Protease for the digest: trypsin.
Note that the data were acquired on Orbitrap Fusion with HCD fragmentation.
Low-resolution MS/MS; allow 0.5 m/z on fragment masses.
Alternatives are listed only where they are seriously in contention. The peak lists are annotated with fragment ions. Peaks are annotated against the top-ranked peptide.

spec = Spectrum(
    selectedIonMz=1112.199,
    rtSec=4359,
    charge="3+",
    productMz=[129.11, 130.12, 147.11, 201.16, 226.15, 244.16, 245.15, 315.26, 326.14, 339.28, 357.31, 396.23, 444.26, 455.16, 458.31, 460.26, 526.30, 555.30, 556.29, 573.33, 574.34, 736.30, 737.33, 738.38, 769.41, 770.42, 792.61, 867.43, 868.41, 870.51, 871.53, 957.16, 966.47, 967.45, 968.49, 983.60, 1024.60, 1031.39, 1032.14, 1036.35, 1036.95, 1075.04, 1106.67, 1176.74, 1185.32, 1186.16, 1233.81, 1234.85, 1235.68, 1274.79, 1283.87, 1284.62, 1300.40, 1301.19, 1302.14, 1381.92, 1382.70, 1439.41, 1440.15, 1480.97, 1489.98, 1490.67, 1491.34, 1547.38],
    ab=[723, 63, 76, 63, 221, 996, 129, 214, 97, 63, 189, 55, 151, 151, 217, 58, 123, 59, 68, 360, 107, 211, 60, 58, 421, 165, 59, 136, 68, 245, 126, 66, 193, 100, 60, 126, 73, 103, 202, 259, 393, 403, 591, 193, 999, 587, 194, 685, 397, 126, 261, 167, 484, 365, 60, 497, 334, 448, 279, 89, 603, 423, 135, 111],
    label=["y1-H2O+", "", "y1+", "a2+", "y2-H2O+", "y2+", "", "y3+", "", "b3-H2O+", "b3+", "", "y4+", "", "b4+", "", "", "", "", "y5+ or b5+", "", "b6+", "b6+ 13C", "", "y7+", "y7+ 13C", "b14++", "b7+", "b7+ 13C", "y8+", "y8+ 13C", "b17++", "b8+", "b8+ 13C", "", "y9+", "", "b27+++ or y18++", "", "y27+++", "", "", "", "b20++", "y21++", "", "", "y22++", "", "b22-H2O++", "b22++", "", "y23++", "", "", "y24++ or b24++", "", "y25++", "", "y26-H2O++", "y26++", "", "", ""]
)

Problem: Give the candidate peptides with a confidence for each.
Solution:
#1 IDKTDYMVGSYGPRAEEYEFLTPVEEAPK (98%)

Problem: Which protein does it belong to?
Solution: Rho GDP-dissociation inhibitor 1 (ARHGDIA, P52565), residues 139 to 167.

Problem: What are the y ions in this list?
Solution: y1, y2, y3, y4, y7, y8, y9, y21, y22, y23, y25, y26 and y27.

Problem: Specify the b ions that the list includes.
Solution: b3, b4, b6, b7, b8, b14, b17, b20 and b22.